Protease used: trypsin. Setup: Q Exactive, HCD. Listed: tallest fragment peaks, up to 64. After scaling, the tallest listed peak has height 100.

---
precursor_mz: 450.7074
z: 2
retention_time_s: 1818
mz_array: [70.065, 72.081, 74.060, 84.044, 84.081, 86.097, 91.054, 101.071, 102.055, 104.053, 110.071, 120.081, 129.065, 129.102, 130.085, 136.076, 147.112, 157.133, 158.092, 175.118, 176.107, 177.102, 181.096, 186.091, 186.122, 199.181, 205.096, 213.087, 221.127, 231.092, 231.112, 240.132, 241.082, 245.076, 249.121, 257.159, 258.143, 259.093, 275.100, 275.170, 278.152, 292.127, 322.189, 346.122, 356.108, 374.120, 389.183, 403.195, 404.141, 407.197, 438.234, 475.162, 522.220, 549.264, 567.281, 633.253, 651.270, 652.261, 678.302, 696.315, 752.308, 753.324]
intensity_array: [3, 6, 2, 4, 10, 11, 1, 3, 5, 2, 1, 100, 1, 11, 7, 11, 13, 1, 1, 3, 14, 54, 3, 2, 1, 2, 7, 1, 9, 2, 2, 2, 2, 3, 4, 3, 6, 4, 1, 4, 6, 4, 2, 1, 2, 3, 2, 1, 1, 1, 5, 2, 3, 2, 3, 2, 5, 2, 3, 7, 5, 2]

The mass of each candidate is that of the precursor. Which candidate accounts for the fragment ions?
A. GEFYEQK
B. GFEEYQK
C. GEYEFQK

B. In terms of matched b and y ions, the counts are 3 for A, 6 for B and 2 for C.

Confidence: 0.99
Matched peaks: y1+ at 147.112, y2+ at 275.170, y3+ at 438.234, y4+ at 567.281, y5+ at 696.315, b2+ at 205.096, y1-H2O+ at 129.102, y1-NH3+ at 130.085, y2-H2O+ at 257.159, y2-NH3+ at 258.143, y4-H2O+ at 549.264, y5-H2O+ at 678.302, a2+ at 177.102, internal EE-H2O at 241.082, internal EE at 259.093, internal YQ at 292.127, immonium E-H2O at 84.044, immonium K-NH3 at 84.081, immonium Q at 101.071, immonium E at 102.055, immonium F at 120.081, immonium Y at 136.076